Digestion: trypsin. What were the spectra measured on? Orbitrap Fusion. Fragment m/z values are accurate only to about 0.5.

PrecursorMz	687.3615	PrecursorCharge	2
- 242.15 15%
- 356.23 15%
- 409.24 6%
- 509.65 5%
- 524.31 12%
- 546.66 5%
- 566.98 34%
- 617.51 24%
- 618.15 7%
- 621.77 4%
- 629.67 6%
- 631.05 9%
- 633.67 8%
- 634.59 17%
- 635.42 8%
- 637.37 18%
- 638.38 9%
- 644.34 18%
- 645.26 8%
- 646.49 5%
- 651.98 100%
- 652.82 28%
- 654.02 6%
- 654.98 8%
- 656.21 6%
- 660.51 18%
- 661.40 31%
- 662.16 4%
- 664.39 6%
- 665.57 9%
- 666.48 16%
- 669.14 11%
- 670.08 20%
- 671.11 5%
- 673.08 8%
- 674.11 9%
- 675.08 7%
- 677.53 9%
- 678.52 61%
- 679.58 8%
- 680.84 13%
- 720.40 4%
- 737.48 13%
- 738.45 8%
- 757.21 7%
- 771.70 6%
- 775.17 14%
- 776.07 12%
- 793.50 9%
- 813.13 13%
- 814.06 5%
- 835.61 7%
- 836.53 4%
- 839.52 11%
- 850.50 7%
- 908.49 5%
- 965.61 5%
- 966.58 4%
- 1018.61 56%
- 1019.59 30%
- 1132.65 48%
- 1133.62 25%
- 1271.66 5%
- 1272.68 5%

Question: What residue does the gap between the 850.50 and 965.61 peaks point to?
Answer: The separation is 115.11, consistent with aspartate (D) at residue mass 115.03.

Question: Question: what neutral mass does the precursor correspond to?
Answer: In daltons, 1372.708, from (m/z − 1.00728) × 2.

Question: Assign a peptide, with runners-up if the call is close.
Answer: IQNPQGVIDYAR
Confidence: 0.99
Other contenders: none

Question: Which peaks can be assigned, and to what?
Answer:
m/z 242.15: b2
m/z 356.23: b3
m/z 409.24: y3
m/z 524.31: y4
m/z 566.98: y10(2+)
m/z 631.05: y11(2+)
m/z 637.37: y5
m/z 678.52: precursor-18(2+)
m/z 720.40: b7-17
m/z 737.48: b7
m/z 738.45: b7 isotope
m/z 793.50: y7
m/z 850.50: b8
m/z 965.61: b9
m/z 1018.61: y9
m/z 1019.59: y9 isotope
m/z 1132.65: y10
m/z 1133.62: y10 isotope

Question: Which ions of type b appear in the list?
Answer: b2, b3, b7, b8 and b9.

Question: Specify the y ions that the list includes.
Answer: y3, y4, y5, y7, y9, y10 and y11.

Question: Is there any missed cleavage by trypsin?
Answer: Zero missed sites.

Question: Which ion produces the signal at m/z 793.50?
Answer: Identity of m/z 793.50: y7 - the last 7 residues (GVIDYAR), charge 1+.